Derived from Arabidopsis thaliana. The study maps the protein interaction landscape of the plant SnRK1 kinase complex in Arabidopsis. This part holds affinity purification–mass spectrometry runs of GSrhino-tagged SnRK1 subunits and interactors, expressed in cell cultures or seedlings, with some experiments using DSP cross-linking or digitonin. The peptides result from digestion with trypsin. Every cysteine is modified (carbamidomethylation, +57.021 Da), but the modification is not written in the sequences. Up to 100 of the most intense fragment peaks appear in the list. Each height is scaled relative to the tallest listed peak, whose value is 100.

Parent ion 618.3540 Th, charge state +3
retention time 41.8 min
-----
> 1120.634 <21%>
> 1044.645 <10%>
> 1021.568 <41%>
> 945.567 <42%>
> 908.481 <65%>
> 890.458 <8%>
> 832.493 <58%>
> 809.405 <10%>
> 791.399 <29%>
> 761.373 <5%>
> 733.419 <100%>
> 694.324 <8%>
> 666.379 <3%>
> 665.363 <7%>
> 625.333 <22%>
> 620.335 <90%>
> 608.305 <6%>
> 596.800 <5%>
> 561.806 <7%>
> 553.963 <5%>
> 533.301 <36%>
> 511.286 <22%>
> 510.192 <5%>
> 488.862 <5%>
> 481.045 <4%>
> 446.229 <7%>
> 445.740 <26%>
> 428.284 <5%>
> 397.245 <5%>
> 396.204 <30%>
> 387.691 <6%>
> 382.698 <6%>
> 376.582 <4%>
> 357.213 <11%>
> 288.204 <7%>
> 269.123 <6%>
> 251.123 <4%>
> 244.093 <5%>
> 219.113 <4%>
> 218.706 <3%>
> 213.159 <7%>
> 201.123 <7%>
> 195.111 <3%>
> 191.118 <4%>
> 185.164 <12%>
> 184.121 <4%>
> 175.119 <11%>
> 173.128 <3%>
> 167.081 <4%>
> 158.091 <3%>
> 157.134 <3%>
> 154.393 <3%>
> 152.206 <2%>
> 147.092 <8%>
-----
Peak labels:
  175.12 y_1 +R
  288.20 y_2 +L
  533.30 y_5 +SSA
  620.34 y_6 +S
  733.42 y_7 +I
  832.49 y_8 +V
  945.57 y_9 +L
  1044.65 y_10 +V
  357.21 b_3 +KVE
  511.29 b_5 +PG
  625.33 b_6 +N
  809.41 b_8 +PS
  908.48 b_9 +V
  1021.57 b_10 +L
  1120.63 b_11 +V
  158.09 y_1-17
  608.31 b_6-17
  791.40 b_8-18
  396.20 b_8-18^2
  445.74 b_9-18^2
  446.23 b_9-17^2
  173.13 int IS-28
  185.16 int VL-28
  201.12 int IS
  213.16 int VL
  269.12 int PGN
  397.25 int PSVL
Matches:
1. KVEPGNPSVLVISSSALR (confidence 0.99)
Modifications: none | Elemental formula: C81H141N23O26 | Precursor mass error: -0.9 ppm | Backbone bonds with an ion: 11 of 17 | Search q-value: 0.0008 | Observed mass: 1852.040 Da | Stretches of unproven order: K1-E3, P4-G5, P7-S8, S14-A16